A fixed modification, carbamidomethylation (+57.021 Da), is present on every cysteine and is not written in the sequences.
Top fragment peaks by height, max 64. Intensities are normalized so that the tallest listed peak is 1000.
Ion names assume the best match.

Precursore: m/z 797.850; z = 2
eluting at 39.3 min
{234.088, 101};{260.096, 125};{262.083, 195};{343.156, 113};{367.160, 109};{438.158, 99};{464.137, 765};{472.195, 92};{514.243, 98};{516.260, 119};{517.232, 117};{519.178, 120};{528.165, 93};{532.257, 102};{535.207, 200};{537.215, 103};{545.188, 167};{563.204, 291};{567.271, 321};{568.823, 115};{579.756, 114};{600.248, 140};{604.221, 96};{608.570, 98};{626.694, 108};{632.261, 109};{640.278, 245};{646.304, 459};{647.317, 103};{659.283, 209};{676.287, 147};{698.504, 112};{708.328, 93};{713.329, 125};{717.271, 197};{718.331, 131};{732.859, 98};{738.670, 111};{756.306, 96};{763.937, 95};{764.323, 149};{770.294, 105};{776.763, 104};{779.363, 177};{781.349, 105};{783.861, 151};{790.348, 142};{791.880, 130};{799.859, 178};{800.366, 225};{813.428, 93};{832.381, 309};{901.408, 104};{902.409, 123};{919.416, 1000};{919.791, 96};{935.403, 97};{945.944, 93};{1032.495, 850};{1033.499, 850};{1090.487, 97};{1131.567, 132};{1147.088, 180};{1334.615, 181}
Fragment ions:
- y5, 646.304
- y6 +W, 832.381
- y7 +S, 919.416
- y8 +L, 1032.495
- y9 +V, 1131.567
- b2 +CT, 262.083
- b4 +SD, 464.137
- b5 +V, 563.204
- b6 +L, 676.287
- y7-H2O, 901.408
- a2, 234.088
- a5, 535.207
- int. NEV, 343.156
- int. NEVE, 472.195
- y8 13C, 1033.499
Sequence: CTSDVLSWNEVER (confidence 0.99)
Elemental formula: C66H103N19O25S
Monoisotopic mass: 1593.7093 Da
Intensity explained: 47%
Bond coverage: 6 of 12
Order not fixed by the main ion series: C1-T2, S3-D4, N9-R13

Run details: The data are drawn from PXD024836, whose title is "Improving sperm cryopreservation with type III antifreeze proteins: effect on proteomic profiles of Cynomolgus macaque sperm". The study asks how antifreeze protein III (AFP III) protects cynomolgus macaque sperm during cryopreservation. Sperm proteomes of three groups were compared: fresh sperm, sperm frozen-thawed without AFP III, and sperm frozen-thawed with 0.1 µg/ml AFP III. Conditions of this sample: organism: Macaca fascicularis; material: sperm. Protease for the digest: trypsin. The instrument was timsTOF Pro.